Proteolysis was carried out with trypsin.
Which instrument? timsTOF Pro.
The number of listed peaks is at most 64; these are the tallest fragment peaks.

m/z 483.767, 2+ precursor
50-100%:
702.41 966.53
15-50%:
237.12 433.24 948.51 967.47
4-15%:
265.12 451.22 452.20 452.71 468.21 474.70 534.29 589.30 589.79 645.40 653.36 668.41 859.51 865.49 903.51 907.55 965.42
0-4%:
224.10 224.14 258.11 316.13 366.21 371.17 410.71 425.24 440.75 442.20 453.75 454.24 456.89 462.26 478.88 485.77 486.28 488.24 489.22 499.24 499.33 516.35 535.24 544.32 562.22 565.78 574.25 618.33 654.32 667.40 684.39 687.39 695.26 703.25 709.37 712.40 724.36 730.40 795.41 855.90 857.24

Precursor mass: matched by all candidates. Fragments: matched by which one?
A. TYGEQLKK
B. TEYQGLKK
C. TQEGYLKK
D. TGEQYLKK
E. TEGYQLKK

Best fit: A
The number of matched b and y ions is 7 for A, 3 for B, 3 for C, 3 for D and 4 for E.

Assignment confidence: 98%
Fragment matches:
237.12 → a2
265.12 → b2
410.71 → b7(2+)
433.24 → y7(2+)
499.33 → y4-NH3
516.35 → y4
562.22 → b5-NH3
645.40 → y5
684.39 → y6-H2O
702.41 → y6
865.49 → y7
966.53 → precursor